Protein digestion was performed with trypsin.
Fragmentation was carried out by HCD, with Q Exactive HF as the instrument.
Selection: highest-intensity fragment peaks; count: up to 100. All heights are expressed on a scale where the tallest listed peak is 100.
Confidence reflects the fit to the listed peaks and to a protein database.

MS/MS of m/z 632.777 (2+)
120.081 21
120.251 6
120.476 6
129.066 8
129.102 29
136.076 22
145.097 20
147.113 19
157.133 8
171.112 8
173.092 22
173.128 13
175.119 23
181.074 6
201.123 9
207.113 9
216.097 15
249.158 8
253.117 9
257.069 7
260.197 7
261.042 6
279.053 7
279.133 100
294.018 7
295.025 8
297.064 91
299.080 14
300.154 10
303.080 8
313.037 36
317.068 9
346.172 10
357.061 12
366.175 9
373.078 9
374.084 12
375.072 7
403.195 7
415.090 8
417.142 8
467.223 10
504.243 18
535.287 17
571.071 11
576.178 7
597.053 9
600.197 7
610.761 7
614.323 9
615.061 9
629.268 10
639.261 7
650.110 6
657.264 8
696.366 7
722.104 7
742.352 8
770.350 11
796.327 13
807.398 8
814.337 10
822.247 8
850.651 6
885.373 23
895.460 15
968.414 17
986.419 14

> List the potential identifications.
ATMESHLDTPY (prob. 0.99)

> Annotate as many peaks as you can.
136.076 Y immonium, 145.097 a(2), 173.092 b(2), 279.133 y(2), 366.175 HLD internal, 467.223 ESHL internal, 629.268 a(6), 639.261 b(6)-H2O, 657.264 b(6), 742.352 a(7), 770.350 b(7), 885.373 b(8), 968.414 b(9)-H2O, 986.419 b(9)

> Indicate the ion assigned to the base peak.
The peak at m/z 279.133 belongs to y(2), i.e. the last 2 residues (PY), charge 1+.